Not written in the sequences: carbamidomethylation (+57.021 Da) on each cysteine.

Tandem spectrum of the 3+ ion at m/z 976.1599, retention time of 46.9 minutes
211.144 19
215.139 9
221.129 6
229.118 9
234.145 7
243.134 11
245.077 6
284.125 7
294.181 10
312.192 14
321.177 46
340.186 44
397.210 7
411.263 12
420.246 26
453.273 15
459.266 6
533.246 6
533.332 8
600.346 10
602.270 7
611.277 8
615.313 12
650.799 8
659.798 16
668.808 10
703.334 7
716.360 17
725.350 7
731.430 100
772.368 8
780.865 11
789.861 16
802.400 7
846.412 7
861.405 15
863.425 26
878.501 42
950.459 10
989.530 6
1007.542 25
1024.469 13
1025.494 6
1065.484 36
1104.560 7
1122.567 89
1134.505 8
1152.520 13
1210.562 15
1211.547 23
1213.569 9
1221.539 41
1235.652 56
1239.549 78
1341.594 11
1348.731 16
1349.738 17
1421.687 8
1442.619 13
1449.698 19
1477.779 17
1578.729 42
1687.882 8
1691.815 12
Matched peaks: y7 at 731.430, y10 at 1122.567, b11 at 1239.549, y11 at 1235.652, y3 at 321.177, PIE internal at 340.186, y8 at 878.501, b14 at 1578.729, b11-H2O at 1221.539, b9 at 1065.484, b7 at 863.425, y4 at 420.246, y9 at 1007.542, a11 at 1211.547, PI internal at 211.144, b13 at 1449.698, y13 at 1477.779, y12 isotope at 1349.738, b6 at 716.360, b12-H2O++ at 659.798, b14++ at 789.861, y12 at 1348.731, PIEI internal at 453.273, PTL internal at 312.192, b10 at 1152.520, PTLV internal at 411.263, b5 at 615.313, b15 at 1691.815, b14-H2O++ at 780.865, IE internal at 243.134, b8 at 950.459, b12++ at 668.808, PTL-H2O internal at 294.181, ID internal at 229.118, TL internal at 215.139, b10-H2O at 1134.505, y5 at 533.332, a13 at 1421.687, b11-H2O++ at 611.277, y10-H2O at 1104.560, b13++ at 725.350, b15++ at 846.412, y2 at 234.145, y9-H2O at 989.530, b9++ at 533.246, DE internal at 245.077
First choice: IRESETFSDSSPIEIIDEFPTLVSSK
Match confidence: very high
PTMs: none
Chemical formula: C129H204N30O47
Calculated mass: 2925.4495 Da
Share of listed intensity explained: 87%
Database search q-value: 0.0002
Species: Sus scrofa
Observed mass: 2925.458 Da

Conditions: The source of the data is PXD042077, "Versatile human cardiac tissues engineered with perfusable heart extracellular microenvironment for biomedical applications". Sampled organism(s): Sus scrofa domesticus. Decellularized porcine heart extracellular matrix (HEM) hydrogel, used as a scaffold for engineered human cardiac tissues, was profiled by bottom-up proteomics. The design tests reproducibility across production batches from one donor (A#1–A#3) and across different donor hearts (A, B, C). Sample details: material: decellularized heart extracellular matrix hydrogel. The sample was digested using trypsin. Acquired on Q Exactive HF with HCD.